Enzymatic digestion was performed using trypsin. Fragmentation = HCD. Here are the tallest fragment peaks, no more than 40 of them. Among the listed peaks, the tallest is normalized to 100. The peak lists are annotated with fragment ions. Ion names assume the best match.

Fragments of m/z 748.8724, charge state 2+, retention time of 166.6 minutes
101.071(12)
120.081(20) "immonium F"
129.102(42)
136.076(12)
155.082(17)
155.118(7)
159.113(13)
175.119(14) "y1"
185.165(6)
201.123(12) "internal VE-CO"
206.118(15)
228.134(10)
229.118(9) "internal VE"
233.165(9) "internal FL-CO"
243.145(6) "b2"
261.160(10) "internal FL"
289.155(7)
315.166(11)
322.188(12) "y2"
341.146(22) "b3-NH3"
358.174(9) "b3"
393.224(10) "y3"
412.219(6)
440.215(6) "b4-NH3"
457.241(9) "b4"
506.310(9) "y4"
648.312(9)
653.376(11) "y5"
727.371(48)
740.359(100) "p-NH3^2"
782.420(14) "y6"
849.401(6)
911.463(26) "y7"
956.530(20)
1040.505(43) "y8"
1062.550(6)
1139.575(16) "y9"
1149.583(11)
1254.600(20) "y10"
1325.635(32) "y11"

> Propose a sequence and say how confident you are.
[+43.0058]-KADVEEEFLAFR
ID confidence: very strong, 99%

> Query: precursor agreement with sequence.
Calc. m/z 748.8726, error -0.3 ppm.